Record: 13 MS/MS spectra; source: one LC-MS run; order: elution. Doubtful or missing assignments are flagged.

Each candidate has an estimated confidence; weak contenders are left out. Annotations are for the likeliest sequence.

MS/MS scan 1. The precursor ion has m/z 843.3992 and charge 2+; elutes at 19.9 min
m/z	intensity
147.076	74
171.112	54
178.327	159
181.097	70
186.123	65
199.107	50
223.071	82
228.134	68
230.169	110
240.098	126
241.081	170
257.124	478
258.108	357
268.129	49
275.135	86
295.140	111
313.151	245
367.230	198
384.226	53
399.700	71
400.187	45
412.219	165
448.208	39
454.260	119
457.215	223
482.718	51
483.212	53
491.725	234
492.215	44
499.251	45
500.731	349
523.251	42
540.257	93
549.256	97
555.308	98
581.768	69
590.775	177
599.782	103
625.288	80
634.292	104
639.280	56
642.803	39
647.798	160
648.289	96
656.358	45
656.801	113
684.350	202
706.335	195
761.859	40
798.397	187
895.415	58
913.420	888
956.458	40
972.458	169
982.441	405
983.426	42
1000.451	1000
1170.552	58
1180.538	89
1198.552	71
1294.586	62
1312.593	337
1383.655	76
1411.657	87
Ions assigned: 147.076 (y1 +Q), 275.135 (y2 +Q), 367.230 (b1 +[+229.1629]-H), 454.260 (b2 +S), 555.308 (b3 +T), 684.350 (b4 +E), 798.397 (b5 +N), 913.420 (b6 +D), 457.215 (b6++), 1000.451 (b7 +S), 500.731 (b7++), 549.256 (b8++ +P), 1198.552 (b9 +T), 599.782 (b9++), 1312.593 (b10 +N), 656.801 (b10++), 1411.657 (b11 +V), 706.335 (b11++), 257.124 (y2-H2O), 258.108 (y2-NH3), 895.415 (b6-H2O), 448.208 (b6-H2O++), 982.441 (b7-H2O), 983.426 (b7-NH3), 491.725 (b7-H2O++), 492.215 (b7-NH3++), 1180.538 (b9-H2O), 590.775 (b9-H2O++), 1294.586 (b10-H2O), 647.798 (b10-H2O++), 648.289 (b10-NH3++), 761.859 (b12-NH3++), 656.358 (a4), 972.458 (a7), 1170.552 (a9), 171.112 (PT-CO internal), 181.097 (PT-H2O internal), 199.107 (PT internal), 228.134 (VQ internal), 295.140 (PTN-H2O internal), 313.151 (PTN internal), 412.219 (PTNV internal), 230.169 (cleaved tag)
Proposed sequence: [+229.1629]-HSTENDSPTNVQQ
Chance of being right: 99%
Modifications: a TMT 6/10/11-plex tag on the N-terminus
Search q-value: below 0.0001
Protein: Protein farnesyltransferase/geranylgeranyltransferase type-1 subunit alpha (FNTA, P49354)

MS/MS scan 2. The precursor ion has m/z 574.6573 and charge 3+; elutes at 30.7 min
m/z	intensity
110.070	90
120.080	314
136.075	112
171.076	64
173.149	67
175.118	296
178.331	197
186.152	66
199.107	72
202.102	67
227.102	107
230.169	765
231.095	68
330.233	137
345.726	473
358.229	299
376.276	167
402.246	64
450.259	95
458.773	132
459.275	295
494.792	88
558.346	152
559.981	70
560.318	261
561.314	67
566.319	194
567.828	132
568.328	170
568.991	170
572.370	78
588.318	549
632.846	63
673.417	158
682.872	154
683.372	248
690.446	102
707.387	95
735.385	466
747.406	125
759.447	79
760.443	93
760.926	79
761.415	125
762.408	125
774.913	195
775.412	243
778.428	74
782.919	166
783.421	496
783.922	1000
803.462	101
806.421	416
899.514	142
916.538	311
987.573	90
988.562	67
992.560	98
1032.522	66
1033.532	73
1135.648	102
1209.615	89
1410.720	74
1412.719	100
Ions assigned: 175.118 (y1 +R), 690.446 (y4 +TGK[+229.1629]), 345.726 (y4++), 916.538 (y6 +PE), 458.773 (y6++), 987.573 (y7 +A), 567.828 (y8++ +F), 682.872 (y10++ +TE), 358.229 (b1 +[+229.1629]-Q), 459.275 (b2 +T), 588.318 (b3 +E), 735.385 (b4 +F), 806.421 (b5 +A), 1032.522 (b7 +PE), 572.370 (y3-NH3), 673.417 (y4-NH3), 899.514 (y6-NH3), 450.259 (y6-NH3++), 330.233 (a1), 560.318 (a3), 707.387 (a4), 778.428 (a5), 199.107 (PE-CO internal), 227.102 (PE internal), 231.095 (TE internal), 120.080 (F immonium), 230.169 (cleaved tag), 568.328 (y8++ 13C), 683.372 (y10++ 13C), 1033.532 (b7 13C)
Proposed sequence: [+229.1629]-QTEFAPETGK[+229.1629]R
Chance of being right: 99%
Modifications: a TMT 6/10/11-plex tag on the N-terminus and a TMT 6/10/11-plex tag on K10
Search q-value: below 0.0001
Protein: ARL14 effector protein (ARL14EP, Q8N8R7)

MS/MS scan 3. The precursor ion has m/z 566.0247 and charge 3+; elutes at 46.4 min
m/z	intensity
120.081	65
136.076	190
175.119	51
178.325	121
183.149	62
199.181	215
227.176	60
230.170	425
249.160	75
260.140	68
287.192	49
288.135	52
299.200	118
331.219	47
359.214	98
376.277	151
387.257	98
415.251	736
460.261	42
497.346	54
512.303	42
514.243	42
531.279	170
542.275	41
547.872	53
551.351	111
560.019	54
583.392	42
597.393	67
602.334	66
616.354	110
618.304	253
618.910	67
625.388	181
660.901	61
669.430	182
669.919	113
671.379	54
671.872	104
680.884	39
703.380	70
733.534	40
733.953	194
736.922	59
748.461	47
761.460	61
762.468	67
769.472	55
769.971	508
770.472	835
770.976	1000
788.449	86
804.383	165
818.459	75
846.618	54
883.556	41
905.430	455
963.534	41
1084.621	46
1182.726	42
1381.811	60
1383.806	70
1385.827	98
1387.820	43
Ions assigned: 376.277 (y1 +K[+229.1629]), 733.534 (y2 +K[+229.1629]), 846.618 (y3 +L), 497.346 (y4++ +F), 547.872 (y5++ +T), 583.392 (y6++ +A), 618.910 (y7++ +A), 669.430 (y8++ +T), 359.214 (b1 +[+229.1629]-E), 460.261 (b2 +T), 602.334 (b4 +AA), 703.380 (b5 +T), 963.534 (b7 +FL), 660.901 (b8++ +K[+229.1629]), 331.219 (a1), 560.019 (precursor-H2O+++), 120.081 (F immonium), 230.170 (cleaved tag)
Proposed sequence: [+229.1629]-ETAATFLK[+229.1629]K[+229.1629]
Chance of being right: 90%
Modifications: a TMT 6/10/11-plex tag on the N-terminus, a TMT 6/10/11-plex tag on K8 and a TMT 6/10/11-plex tag on K9
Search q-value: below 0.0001
Protein: Nuclear protein localization protein 4 homolog (NPLOC4, Q8TAT6)

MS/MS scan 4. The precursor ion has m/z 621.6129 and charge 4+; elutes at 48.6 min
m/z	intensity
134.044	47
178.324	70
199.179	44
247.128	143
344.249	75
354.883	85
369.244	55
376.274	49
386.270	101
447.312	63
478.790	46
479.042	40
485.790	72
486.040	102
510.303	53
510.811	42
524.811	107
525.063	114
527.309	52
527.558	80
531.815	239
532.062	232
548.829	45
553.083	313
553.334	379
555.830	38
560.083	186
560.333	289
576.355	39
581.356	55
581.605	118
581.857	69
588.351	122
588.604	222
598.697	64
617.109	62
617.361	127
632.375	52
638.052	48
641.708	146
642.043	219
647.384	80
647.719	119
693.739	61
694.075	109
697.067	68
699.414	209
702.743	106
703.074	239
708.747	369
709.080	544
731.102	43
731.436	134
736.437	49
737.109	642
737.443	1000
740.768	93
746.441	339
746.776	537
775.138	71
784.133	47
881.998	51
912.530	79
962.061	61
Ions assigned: 134.044 (y1 +D), 247.128 (y2 +L), 386.270 (b1 +[+229.1629]-R), 531.815 (b8++), 354.883 (b8+++), 647.384 (b16+++), 708.747 (b18+++ +PS), 746.441 (b19+++ +L), 784.133 (b20+++ +L), 962.061 (b16-NH3++), 617.109 (precursor-H2O++++), 617.361 (precursor-NH3++++), 647.719 (b16+++ 13C), 709.080 (b18+++ 13C), 746.776 (b19+++ 13C)
Proposed sequence: [+229.1629]-RPPAAPSRPTIIRPAEPSLLD
Chance of being right: 90%
Modifications: a TMT 6/10/11-plex tag on the N-terminus
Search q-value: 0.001
Protein: Dynamin-2 (DNM2, P50570)

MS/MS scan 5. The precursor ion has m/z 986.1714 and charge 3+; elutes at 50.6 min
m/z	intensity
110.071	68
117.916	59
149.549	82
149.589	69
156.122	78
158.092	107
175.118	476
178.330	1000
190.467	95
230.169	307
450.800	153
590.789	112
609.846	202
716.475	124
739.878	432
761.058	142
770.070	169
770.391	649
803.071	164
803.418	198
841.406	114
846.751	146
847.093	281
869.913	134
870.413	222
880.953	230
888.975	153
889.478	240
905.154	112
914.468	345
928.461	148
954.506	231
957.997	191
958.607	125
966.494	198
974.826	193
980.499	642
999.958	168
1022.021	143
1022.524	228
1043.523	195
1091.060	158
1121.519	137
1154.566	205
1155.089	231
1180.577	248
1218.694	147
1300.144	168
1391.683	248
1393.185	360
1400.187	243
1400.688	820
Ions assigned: 175.118 (y1 +R), 914.468 (y7), 1043.523 (y8 +E), 1180.577 (y9 +H), 590.789 (y9++), 869.913 (y14++), 999.958 (y16++ +ME), 716.475 (b2 +[+229.1629]-EK[+229.1629]), 958.607 (b4 +LE), 1218.694 (b6 +ME), 609.846 (b6++), 739.878 (b8++ +ME), 888.975 (b11++ +AAR), 1022.021 (b13++ +HE), 1154.566 (b15++ +HQ), 1391.683 (b19++), 158.092 (y1-NH3), 980.499 (precursor-NH3+++), 110.071 (H immonium), 230.169 (cleaved tag), 870.413 (y14++ 13C), 889.478 (b11++ 13C), 1022.524 (b13++ 13C)
Proposed sequence: [+229.1629]-EK[+229.1629]LEMEMEAARHEHQVMLMR
Chance of being right: 90%
Modifications: a TMT 6/10/11-plex tag on the N-terminus and a TMT 6/10/11-plex tag on K2
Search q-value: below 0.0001
Protein: Non-POU domain-containing octamer-binding protein (NONO, Q15233)

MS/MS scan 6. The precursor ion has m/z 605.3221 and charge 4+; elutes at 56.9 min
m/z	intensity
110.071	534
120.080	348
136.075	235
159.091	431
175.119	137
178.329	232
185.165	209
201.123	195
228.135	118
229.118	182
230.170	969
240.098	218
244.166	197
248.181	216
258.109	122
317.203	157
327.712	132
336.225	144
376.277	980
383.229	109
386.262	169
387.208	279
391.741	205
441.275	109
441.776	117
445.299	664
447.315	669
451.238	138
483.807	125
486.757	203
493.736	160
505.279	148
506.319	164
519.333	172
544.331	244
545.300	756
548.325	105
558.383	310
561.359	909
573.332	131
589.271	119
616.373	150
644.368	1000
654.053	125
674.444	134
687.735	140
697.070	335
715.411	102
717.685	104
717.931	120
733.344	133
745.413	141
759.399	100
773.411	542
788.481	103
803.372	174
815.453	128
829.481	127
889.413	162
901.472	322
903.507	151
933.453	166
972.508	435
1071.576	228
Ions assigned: 376.277 (y1 +K[+229.1629]), 447.315 (y2 +A), 561.359 (y3 +N), 674.444 (y4 +L), 788.481 (y5 +N), 903.507 (y6 +D), 317.203 (b1 +[+229.1629]-S), 545.300 (b3 +PM), 644.368 (b4 +V), 773.411 (b5 +E), 901.472 (b6 +Q), 972.508 (b7 +A), 1071.576 (b8 +V), 544.331 (y3-NH3), 386.262 (a2), 616.373 (a4), 745.413 (a5), 201.123 (VE-CO internal), 228.135 (VQ internal), 229.118 (VE internal), 240.098 (EQ-H2O internal), 258.109 (EQ internal), 230.170 (cleaved tag)
Proposed sequence: [+229.1629]-SPMVEQAVQTGSADNLNAK[+229.1629]
Chance of being right: 99%
Modifications: a TMT 6/10/11-plex tag on the N-terminus and a TMT 6/10/11-plex tag on K19
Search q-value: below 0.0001
Protein: Protein LSM14 homolog B (LSM14B, Q9BX40)

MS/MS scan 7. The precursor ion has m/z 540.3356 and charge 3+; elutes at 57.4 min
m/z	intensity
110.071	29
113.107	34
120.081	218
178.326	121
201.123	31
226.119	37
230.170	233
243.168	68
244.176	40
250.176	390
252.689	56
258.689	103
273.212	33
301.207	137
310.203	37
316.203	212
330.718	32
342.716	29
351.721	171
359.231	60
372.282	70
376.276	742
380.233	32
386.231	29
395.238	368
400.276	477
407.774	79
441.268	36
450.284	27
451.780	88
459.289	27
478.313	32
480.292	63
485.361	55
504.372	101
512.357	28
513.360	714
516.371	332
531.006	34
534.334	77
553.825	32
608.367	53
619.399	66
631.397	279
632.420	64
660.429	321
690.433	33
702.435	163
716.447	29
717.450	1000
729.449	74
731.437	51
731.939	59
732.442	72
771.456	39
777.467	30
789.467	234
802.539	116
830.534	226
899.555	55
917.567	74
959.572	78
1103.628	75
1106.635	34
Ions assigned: 376.276 (y1 +K[+229.1629]), 789.467 (y5), 395.238 (y5++), 451.780 (y6++ +L), 717.450 (b4), 830.534 (b5 +L), 771.456 (y5-H2O), 386.231 (y5-H2O++), 802.539 (a5), 534.334 (precursor-H2O+++), 441.268 (LVLD internal), 120.081 (F immonium), 230.170 (cleaved tag)
Proposed sequence: [+229.1629]-FQLVLDVAQK[+229.1629]
Chance of being right: 35%
Could also be: another sequence or form (65%)

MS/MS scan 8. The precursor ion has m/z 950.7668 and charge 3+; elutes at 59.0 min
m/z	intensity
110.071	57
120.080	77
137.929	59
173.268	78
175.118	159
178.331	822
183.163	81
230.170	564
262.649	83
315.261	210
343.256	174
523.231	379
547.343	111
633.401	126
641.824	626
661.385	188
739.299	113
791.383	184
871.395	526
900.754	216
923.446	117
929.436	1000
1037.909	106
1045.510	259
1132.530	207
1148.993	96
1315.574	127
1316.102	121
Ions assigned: 175.118 (y1 +R), 523.231 (y4 +STC[+57.0215]), 739.299 (y6 +TD), 641.824 (y8++ +WK[+229.1629]), 791.383 (y11++ +PSD), 871.395 (y12++ +C[+57.0215]), 343.256 (b1 +[+229.1629]-L), 547.343 (b3 +FG), 661.385 (b4 +N), 1045.510 (b8-CH4SO), 315.261 (a1), 929.436 (precursor-CH4SO+++), 120.080 (F immonium), 230.170 (cleaved tag)
Proposed sequence: [+229.1629]-LFGNM[+15.9949]EGDC[+57.0215]PSDWK[+229.1629]TDSTC[+57.0215]R
Chance of being right: 90%
Modifications: a TMT 6/10/11-plex tag on the N-terminus, oxidation on M5, carbamidomethylation on C9, a TMT 6/10/11-plex tag on K14 and carbamidomethylation on C19
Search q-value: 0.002
Protein: Transferrin receptor protein 1 (TFRC, P02786)

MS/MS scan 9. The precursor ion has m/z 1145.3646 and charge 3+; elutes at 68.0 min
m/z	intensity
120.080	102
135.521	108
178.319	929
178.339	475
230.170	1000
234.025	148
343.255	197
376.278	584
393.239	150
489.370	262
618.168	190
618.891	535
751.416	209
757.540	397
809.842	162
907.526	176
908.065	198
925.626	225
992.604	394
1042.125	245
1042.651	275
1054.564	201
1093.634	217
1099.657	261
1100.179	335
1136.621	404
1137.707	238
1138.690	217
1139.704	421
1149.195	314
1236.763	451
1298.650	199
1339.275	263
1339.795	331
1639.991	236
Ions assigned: 376.278 (y1 +K[+229.1629]), 1236.763 (y7), 618.891 (y7++), 1149.195 (y15++), 1339.275 (y19++), 343.255 (b1 +[+229.1629]-I), 757.540 (b3 +GK[+229.1629]), 925.626 (b5 +PA), 1137.707 (b7 +PD), 992.604 (b13++), 1099.657 (b15++ +VD), 1139.704 (precursor-NH3+++), 120.080 (F immonium), 230.170 (cleaved tag)
Proposed sequence: [+229.1629]-IGK[+229.1629]PAPDFK[+229.1629]ATAVVDGAFK[+229.1629]EVK[+229.1629]
Chance of being right: 90%
Modifications: a TMT 6/10/11-plex tag on the N-terminus, a TMT 6/10/11-plex tag on K3, a TMT 6/10/11-plex tag on K9, a TMT 6/10/11-plex tag on K19 and a TMT 6/10/11-plex tag on K22
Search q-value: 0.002
Protein: Peroxiredoxin-2 (PRDX2, P32119)

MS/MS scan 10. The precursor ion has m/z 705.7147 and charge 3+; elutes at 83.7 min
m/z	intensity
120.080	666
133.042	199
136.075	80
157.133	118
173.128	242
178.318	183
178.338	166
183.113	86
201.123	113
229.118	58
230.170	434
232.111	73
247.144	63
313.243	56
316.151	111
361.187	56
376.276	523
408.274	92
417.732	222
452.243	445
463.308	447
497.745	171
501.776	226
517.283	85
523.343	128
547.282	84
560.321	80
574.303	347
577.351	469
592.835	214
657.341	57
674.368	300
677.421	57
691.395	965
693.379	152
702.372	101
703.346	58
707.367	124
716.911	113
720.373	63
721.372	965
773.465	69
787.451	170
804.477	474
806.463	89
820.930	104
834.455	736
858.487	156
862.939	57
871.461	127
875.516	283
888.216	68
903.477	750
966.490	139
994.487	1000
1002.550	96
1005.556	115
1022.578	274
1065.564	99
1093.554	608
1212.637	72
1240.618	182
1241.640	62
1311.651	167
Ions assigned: 376.276 (y1 +K[+229.1629]), 463.308 (y2 +S), 577.351 (y3 +N), 691.395 (y4 +N), 804.477 (y5 +I), 875.516 (y6 +A), 1022.578 (y7 +F), 517.283 (b3 +[+229.1629]-TGE), 574.303 (b4 +G), 721.372 (b5 +F), 834.455 (b6 +L), 994.487 (b7 +C[+57.0215]), 1093.554 (b8 +V), 1240.618 (b9 +F), 1311.651 (b10 +A), 560.321 (y3-NH3), 674.368 (y4-NH3), 787.451 (y5-NH3), 858.487 (y6-NH3), 1005.556 (y7-NH3), 693.379 (a5), 806.463 (a6), 966.490 (a7), 1065.564 (a8), 247.144 (VF internal), 120.080 (F immonium), 133.042 (C(cam) immonium), 230.170 (cleaved tag)
Proposed sequence: [+229.1629]-TGEGFLC[+57.0215]VFAINNSK[+229.1629]
Chance of being right: 99%
Modifications: a TMT 6/10/11-plex tag on the N-terminus, carbamidomethylation on C7 and a TMT 6/10/11-plex tag on K15
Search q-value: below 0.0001
Protein: GTPase NRas (NRAS, P01111)

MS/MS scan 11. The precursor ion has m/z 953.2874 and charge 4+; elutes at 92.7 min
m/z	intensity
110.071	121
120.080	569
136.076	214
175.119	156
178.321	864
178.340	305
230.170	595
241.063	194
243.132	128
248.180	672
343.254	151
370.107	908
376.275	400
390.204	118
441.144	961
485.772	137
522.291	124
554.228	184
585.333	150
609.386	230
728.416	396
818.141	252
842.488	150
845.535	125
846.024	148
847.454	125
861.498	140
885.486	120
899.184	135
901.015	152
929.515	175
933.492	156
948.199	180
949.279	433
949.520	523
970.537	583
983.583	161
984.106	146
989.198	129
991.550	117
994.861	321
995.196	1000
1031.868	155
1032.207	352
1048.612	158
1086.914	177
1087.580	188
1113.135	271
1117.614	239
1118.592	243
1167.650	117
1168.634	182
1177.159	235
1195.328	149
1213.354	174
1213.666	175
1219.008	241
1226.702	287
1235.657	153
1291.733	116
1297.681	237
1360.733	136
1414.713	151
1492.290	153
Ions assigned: 376.275 (y1 +K[+229.1629]), 609.386 (y6++), 845.535 (y8++ +K[+229.1629]D), 983.583 (y10++ +YI), 343.254 (b1 +[+229.1629]-L), 728.416 (b4 +QQE), 970.537 (b6 +LE), 1117.614 (b7 +F), 1167.650 (y13-H2O++), 1213.666 (b8-NH3), 120.080 (F immonium), 136.076 (Y immonium), 230.170 (cleaved tag)
Proposed sequence: [+229.1629]-LQQELEFLEVQEEYIK[+229.1629]DEQK[+229.1629]NLK[+229.1629]
Chance of being right: 90%
Modifications: a TMT 6/10/11-plex tag on the N-terminus, a TMT 6/10/11-plex tag on K16, a TMT 6/10/11-plex tag on K20 and a TMT 6/10/11-plex tag on K23
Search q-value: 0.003
Protein: 26S proteasome regulatory subunit 6B (PSMC4, P43686)

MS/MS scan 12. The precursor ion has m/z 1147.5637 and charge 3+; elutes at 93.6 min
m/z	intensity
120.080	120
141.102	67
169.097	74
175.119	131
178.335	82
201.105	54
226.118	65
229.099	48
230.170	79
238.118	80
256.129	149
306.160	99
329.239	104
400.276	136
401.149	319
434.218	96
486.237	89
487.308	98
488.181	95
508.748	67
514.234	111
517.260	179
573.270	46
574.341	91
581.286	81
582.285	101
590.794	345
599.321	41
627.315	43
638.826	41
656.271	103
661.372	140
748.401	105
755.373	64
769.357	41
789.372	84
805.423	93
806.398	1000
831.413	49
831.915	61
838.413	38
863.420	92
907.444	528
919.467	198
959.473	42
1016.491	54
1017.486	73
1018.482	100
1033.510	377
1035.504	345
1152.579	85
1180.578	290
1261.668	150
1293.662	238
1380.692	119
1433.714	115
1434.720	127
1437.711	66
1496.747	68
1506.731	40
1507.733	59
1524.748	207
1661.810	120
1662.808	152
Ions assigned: 175.119 (y1 +R), 306.160 (y2 +M), 434.218 (y3 +Q), 581.286 (y4 +F), 806.398 (y6 +PQ), 907.444 (y7 +T), 1035.504 (y8 +Q), 1261.668 (y10 +IL), 1433.714 (y12 +GD), 1661.810 (y14 +PM), 831.413 (y14++), 329.239 (b1 +[+229.1629]-V), 400.276 (b2 +A), 487.308 (b3 +S), 574.341 (b4 +S), 661.372 (b5 +S), 748.401 (b6 +S), 805.423 (b7 +G), 919.467 (b8 +N), 1033.510 (b9 +N), 1180.578 (b10 +F), 1293.662 (b11 +L), 1380.692 (b12 +S), 1437.711 (b13 +G), 1524.748 (b14 +S), 789.372 (y6-NH3), 1017.486 (y8-H2O), 1018.482 (y8-NH3), 1016.491 (b9-NH3), 1506.731 (b14-H2O), 1507.733 (b14-NH3), 1152.579 (a10), 1496.747 (a14), 141.102 (PA-CO internal), 169.097 (PA internal), 201.105 (PM-CO internal), 226.118 (PQ internal), 229.099 (PM internal), 238.118 (SPA-H2O internal), 256.129 (SPA internal), 401.149 (PMGD internal), 514.234 (PMGDI internal), 627.315 (PMGDIL internal), 120.080 (F immonium), 230.170 (cleaved tag), 831.915 (y14++ 13C), 1434.720 (y12 13C), 1662.808 (y14 13C)
Proposed sequence: [+229.1629]-VASSSSGNNFLSGSPASPMGDILQTPQFQMR
Chance of being right: 99%
Modifications: a TMT 6/10/11-plex tag on the N-terminus
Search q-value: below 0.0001
Protein: Nuclear mitotic apparatus protein 1 (NUMA1, Q14980)

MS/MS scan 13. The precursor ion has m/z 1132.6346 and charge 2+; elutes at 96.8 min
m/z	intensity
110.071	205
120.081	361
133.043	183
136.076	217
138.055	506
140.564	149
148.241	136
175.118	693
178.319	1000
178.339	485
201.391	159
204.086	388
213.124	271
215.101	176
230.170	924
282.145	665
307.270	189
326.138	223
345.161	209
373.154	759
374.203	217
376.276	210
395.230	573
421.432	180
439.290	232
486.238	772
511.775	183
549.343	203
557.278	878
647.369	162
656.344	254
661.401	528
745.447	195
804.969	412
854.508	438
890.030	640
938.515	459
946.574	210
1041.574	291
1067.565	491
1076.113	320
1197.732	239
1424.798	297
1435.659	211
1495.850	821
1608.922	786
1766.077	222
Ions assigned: 175.118 (y1 +R), 661.401 (y5), 938.515 (y7 +NY), 1067.565 (y8 +E), 1424.798 (y9 +K[+229.1629]), 1495.850 (y10 +A), 1608.922 (y11 +I), 804.969 (y11++), 854.508 (y12++ +V), 890.030 (y13++ +A), 946.574 (y14++ +I), 1076.113 (y16++ +VC[+57.0215]), 213.124 (b2 +[+42.0106]-AV), 373.154 (b3 +C[+57.0215]), 486.238 (b4 +I), 557.278 (b5 +A), 656.344 (b6 +V), 1197.732 (b9 +IAK[+229.1629]), 345.161 (a3), 133.043 (C(cam) immonium), 136.076 (Y immonium), 230.170 (cleaved tag)
Proposed sequence: [+42.0106]-AVC[+57.0215]IAVIAK[+229.1629]ENYPLYIR
Chance of being right: 99%
Modifications: acetylation on the N-terminus, carbamidomethylation on C3 and a TMT 6/10/11-plex tag on K9
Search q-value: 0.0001
Protein: Trafficking protein particle complex subunit 2-like protein (TRAPPC2L, Q9UL33)

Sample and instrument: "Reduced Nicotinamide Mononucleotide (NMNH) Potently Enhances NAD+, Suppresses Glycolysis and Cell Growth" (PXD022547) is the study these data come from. Sample source (organism): Homo sapiens. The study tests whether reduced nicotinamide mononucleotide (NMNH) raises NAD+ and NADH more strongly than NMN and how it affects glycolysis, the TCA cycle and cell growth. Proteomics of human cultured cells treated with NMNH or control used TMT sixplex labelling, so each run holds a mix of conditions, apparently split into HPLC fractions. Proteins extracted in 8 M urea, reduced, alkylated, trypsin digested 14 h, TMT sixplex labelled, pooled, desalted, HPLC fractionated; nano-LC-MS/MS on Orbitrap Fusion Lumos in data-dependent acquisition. Sample details: material: cultured cells. Digested with trypsin. The mass spectrometer used was Orbitrap Fusion Lumos, with HCD as the fragmentation method.